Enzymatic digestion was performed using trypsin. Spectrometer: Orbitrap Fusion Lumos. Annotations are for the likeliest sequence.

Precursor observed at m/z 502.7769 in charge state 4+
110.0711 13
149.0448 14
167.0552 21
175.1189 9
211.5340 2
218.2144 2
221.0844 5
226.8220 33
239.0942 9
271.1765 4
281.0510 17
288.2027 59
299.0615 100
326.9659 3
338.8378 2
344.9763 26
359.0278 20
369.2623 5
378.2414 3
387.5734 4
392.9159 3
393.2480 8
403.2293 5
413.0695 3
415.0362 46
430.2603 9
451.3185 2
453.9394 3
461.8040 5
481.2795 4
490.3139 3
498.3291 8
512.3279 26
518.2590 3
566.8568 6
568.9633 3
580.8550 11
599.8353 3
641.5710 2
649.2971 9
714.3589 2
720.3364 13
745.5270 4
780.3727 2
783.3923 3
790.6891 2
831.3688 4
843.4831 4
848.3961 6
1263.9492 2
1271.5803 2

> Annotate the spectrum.
110.0711: Imm-H
175.1189: y1
271.1765: y2-NH3
288.2027: y2
369.2623: b1++
387.5734: b5+++
403.2293: y3
430.2603: b6+++
453.9394: b7+++
461.8040: b3++
512.3279: b4++
518.2590: y4
580.8550: b5++
649.2971: y5
720.3364: y6
831.3688: y7-NH3
848.3961: y7
1271.5803: y11

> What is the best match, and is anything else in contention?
{"[TMTpro]-K[TMTpro]QGTHQAMDDIR": "99%"}

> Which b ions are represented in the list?
b1, b3, b4, b5, b6 and b7.

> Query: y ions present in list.
y1, y2, y3, y4, y5, y6, y7 and y11.

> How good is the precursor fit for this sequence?
That is an error of -1.6 ppm, since the calculated m/z is 502.7777.